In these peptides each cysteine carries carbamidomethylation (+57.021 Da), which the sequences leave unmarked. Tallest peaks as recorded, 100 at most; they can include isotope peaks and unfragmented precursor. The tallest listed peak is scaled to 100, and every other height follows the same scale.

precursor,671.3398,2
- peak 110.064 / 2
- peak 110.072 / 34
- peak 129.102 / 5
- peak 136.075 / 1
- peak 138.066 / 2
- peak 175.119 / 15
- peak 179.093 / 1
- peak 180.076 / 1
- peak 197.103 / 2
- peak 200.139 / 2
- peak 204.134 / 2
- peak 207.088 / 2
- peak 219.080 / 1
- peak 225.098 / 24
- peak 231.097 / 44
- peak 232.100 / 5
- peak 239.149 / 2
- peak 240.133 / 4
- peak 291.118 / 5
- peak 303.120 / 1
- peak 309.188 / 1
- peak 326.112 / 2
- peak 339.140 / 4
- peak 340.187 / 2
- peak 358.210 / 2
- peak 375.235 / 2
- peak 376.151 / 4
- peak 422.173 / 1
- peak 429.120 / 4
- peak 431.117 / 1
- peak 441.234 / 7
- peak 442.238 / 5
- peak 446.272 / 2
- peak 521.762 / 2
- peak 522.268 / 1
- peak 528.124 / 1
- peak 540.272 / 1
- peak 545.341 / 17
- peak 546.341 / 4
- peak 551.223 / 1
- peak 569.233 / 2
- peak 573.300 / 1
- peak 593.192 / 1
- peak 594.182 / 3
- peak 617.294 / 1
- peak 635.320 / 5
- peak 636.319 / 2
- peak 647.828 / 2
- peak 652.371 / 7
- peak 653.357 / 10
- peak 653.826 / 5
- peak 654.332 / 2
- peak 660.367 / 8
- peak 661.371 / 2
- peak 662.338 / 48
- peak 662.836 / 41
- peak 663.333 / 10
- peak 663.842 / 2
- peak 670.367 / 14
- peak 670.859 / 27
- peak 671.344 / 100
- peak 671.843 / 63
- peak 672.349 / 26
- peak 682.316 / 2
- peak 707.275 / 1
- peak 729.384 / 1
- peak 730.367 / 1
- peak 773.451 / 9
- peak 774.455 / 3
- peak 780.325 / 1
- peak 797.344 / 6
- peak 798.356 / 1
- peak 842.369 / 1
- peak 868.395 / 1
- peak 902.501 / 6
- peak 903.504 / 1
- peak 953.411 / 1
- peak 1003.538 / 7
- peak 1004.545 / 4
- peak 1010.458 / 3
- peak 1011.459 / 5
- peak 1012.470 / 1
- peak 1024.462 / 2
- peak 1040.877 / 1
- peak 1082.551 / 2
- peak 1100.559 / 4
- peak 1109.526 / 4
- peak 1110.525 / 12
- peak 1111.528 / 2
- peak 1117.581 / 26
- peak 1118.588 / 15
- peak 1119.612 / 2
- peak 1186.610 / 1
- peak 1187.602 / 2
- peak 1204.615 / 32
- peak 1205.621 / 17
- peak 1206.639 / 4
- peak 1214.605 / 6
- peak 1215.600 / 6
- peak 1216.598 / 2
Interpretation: HSNTEIDVASLR
Chance of being right: 0.99
Other possibilities: n/a
Elemental formula: C55H92N18O21
Precursor mass error: -2.5 ppm
Matched intensity: 74%
Backbone bonds with an ion: 10 of 11
Protein: Adenosylhomocysteinase 3 (AHCYL2, Q96HN2)
Taxon: Homo sapiens
Residues whose order the peaks leave open: S10-L11
Peak annotations:
y1 +R	175.119
y3 +SL	375.235
y4 +A	446.272
y5 +V	545.341
y6 +D	660.367
y7 +I	773.451
y8 +E	902.501
y9 +T	1003.538
y10 +N	1117.581
y11 +S	1204.615
b2 +HS	225.098
b3 +N	339.140
b5 +TE	569.233
b6 +I	682.316
b7 +D	797.344
y3-NH3	358.210
y10-NH3	1100.559
y11-H2O	1186.610
y11-NH3	1187.602
b2-H2O	207.088
b5-H2O	551.223
a2	197.103
prec-H2O^2	662.338
prec^2	671.344
internal TE	231.097
imm(H)	110.072
internal TE 13C	232.100
y5 13C	546.341
y6 13C	661.371
prec-H2O^2 13C	662.836
prec-H2O^2 13C2	663.333
prec^2 13C	671.843
prec^2 13C2	672.349
y7 13C	774.455
y8 13C	903.504
y9 13C	1004.545
y10 13C	1118.588
y11 13C	1205.621

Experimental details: The sample was taken from Homo sapiens. MS/MS fragmentation: HCD.